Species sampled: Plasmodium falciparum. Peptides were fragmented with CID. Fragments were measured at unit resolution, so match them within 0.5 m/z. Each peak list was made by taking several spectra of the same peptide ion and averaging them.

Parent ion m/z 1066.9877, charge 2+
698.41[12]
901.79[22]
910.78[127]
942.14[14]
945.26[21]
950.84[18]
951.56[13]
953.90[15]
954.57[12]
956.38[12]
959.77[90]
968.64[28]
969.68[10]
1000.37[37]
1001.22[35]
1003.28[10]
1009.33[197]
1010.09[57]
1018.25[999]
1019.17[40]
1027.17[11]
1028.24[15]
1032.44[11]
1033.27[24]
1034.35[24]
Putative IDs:
1. SKPLNTQLS(ph)KEENYNC(cam)K (55%)
2. SKPLNT(ph)QLSKEENYNC(cam)K (20%)
3. S(ph)KPLNTQLSKEENYNC(cam)K (10%)
The doubt is over which residue is modified.
Matched peaks under the best match: y15++ 959.77 | b9-H3PO4 951.56 | y14++ or y15-H3PO4++ 910.78 | p-H3PO4++ 1018.25